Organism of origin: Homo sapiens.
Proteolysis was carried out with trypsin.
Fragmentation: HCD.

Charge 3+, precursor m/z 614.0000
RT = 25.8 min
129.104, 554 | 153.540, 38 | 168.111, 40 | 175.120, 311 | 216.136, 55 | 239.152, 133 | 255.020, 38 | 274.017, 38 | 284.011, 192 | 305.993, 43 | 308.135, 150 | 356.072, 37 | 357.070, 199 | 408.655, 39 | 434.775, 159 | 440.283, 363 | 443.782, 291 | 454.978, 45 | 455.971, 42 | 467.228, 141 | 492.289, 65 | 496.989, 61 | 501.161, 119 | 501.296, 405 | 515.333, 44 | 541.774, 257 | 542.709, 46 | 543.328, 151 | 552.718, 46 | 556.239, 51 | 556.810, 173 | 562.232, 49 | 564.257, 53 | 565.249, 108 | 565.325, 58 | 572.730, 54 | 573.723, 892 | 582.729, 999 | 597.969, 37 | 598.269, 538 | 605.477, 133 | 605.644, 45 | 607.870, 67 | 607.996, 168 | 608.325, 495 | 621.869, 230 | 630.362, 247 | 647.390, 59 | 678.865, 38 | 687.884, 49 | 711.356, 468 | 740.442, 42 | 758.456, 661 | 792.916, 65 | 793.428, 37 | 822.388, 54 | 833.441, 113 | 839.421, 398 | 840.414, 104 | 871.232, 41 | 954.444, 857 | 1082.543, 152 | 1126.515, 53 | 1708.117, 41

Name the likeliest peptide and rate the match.
1. VRSSISKKDQIMYER: 99%

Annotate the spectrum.
y7+ = 954.444 | b7+ = 758.456 | y4+ = 598.269 | prec-NH3+++ = 608.325 | y5+ = 711.356 | b9++ = 501.296 | y6+ = 839.421 | y1+ = 175.120 | b8++ = 443.782 | y8++ = 541.774 | b6+ = 630.362 | b11++ = 621.869 | b10-NH3++ = 556.810 | prec-H2O+++ = 607.996 | b8-H2O++ = 434.775 | y8+ = 1082.543 | b5+ = 543.328 | y3+ = 467.228 | b2-NH3+ = 239.152 | b14++ = 833.441 | b9-H2O++ = 492.289 | y13++ = 792.916 | b10++ = 565.325 | int(SK) = 216.136 | y6-NH3+ = 822.388 | a5+ = 515.333 | b7-H2O+ = 740.442

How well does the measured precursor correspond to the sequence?
The calculated m/z equals 613.9964; accordingly, the error equals +5.9 ppm.

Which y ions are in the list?
y1, y3, y4, y5, y6, y7, y8 and y13.

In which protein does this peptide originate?
Nuclear valosin-containing protein-like (NVL, O15381), residues 835 to 849.